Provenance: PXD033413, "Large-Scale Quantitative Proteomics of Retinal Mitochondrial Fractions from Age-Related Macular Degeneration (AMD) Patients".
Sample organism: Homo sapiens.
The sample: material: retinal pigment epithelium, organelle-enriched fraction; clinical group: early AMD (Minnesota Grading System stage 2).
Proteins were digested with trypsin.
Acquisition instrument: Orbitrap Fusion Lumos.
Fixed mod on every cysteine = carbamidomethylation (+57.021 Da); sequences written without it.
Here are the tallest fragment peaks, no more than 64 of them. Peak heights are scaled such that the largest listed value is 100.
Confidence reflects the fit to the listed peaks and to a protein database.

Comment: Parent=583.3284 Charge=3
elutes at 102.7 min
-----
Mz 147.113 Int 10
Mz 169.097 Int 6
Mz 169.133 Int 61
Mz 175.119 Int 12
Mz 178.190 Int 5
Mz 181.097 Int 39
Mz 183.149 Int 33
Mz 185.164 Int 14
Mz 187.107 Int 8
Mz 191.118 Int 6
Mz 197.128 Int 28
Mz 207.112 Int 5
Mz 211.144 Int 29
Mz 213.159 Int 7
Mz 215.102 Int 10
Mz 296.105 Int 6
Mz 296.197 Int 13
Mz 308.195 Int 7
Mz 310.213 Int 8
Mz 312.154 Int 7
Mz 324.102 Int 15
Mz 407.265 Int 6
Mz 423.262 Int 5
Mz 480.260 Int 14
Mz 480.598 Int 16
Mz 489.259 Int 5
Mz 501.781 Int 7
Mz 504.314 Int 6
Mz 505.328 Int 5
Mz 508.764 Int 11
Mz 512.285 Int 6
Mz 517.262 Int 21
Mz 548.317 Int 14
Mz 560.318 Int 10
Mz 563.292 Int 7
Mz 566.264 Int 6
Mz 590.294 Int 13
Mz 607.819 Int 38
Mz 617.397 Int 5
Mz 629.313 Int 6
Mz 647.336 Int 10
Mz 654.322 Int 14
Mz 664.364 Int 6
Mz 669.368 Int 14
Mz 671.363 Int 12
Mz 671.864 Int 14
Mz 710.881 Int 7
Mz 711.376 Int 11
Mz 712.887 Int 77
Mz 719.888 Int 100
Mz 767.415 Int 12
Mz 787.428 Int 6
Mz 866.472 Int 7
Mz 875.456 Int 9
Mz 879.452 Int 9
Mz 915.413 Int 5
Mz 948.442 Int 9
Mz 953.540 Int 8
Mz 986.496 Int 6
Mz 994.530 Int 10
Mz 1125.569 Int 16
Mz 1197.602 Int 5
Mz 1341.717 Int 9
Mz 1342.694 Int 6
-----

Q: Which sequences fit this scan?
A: LPVPPLQQSLDHYLK
Match confidence: 99%

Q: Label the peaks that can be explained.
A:
y1 147.113
a2 183.149
b2 211.144
int. PPL 308.195
b3 310.213
b4 407.265
y3 423.262
y12(3+) 480.260
y12(3+)+i 480.598
b5 504.314
y4 560.318
b6 617.397
y11(2+) 671.363
y11(2+)+i 671.864
y12-H2O(2+) 710.881
y12-NH3(2+) 711.376
y12(2+) 719.888
y7 875.456
y8-NH3 986.496
y11 1341.717
Another precursor seems to contribute: VDPVVIMQVIHPDGTK, 3+, precursor 583.32. Ions: b2 215.102, b3 312.154, y5 517.262, y6 654.322, y8 866.472, y9 994.530, y10 1125.569